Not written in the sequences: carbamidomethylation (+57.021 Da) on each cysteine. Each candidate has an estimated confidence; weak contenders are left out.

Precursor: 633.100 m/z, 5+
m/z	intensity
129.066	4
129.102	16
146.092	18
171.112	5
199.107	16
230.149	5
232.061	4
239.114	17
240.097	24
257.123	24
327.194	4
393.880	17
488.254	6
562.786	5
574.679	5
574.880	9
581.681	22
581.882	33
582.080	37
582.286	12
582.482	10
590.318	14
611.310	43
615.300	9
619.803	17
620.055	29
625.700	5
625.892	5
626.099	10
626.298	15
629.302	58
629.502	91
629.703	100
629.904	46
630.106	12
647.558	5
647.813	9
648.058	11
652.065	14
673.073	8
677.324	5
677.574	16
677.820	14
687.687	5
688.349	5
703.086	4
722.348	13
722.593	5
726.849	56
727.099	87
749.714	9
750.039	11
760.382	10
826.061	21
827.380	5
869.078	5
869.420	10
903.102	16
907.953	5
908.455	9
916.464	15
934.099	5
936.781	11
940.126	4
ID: QQPTTEGGDGETKPSQGPADGSRPEPQRPR at M+1
Est. probability: 70%
Close rivals: QQPTTEGGDGETKPSQ[+0.9840]GPADGSRPEPQRPR, 15%; none of these, 15%
Source protein: Y-box-binding protein 2 (YBX2, Q9Y2T7)
Protein positions: 291-320
Measured neutral mass: 3160.464 Da (M+1 peak)
Identified fragments, taking the likeliest candidate: 327.194 is y5++ | 590.318 is y10++ | 393.880 is y10+++ | 488.254 is y13+++ | 760.382 is y14++ | 916.464 is y17++ | 611.310 is y17+++ | 687.687 is y19+++ | 749.714 is y21+++ | 826.061 is y24+++ | 581.681 is y28^5 | 257.123 is b2 | 869.078 is b26+++ | 907.953 is y17-NH3++ | 239.114 is b2-H2O | 240.097 is b2-NH3 | 629.302 is p-H2O^5 | 629.502 is p-NH3^5 | 581.882 is y28^5 isotope | 582.080 is y28^5 2nd isotope | 582.286 is y28^5 3rd isotope | 629.703 is p-NH3^5 isotope | 629.904 is p-NH3^5 2nd isotope | 630.106 is p-NH3^5 3rd isotope | 869.420 is b26+++ isotope | 908.455 is y17-NH3++ isotope

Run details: Derived from Homo sapiens. Peptides were generated by digestion with trypsin. Precursor fragmentation: HCD.